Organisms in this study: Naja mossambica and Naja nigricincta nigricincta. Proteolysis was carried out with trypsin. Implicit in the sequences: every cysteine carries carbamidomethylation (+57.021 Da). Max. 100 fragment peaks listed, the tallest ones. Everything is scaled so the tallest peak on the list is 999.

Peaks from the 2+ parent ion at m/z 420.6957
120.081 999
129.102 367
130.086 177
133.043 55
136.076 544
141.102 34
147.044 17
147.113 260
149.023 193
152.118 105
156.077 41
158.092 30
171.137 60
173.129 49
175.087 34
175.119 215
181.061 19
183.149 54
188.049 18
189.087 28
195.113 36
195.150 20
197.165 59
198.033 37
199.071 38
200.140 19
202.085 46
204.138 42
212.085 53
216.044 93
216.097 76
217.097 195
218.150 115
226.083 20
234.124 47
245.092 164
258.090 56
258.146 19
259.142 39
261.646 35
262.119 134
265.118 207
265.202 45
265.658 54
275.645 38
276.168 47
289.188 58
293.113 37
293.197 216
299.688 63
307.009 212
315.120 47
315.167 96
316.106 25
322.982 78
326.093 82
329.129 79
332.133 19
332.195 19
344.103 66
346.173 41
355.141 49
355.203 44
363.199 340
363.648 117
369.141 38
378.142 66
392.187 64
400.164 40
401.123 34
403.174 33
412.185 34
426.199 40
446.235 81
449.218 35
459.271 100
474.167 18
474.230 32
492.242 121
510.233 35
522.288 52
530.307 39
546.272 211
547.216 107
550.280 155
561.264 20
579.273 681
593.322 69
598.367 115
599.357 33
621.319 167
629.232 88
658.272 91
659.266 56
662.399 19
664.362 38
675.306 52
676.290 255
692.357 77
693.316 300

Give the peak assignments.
{"120.081": "F immonium", "158.092": "y1-NH3", "175.119": "y1", "234.124": "a2", "245.092": "b2-NH3", "259.142": "y2-NH3", "262.119": "b2", "276.168": "y2", "346.173": "y3-NH3", "363.199": "y3", "412.185": "precursor-NH3++", "474.230": "y4-H2O", "492.242": "y4", "547.216": "b5-H2O", "561.264": "y5-H2O", "579.273": "y5", "675.306": "y6-H2O", "676.290": "y6-NH3", "693.316": "y6"}

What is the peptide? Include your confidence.
FNSESTR
Assignment confidence: 99%
Close rivals: none close

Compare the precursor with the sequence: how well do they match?
With a calculated m/z of 420.6959, the error comes to -0.6 ppm.

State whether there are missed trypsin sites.
There are none.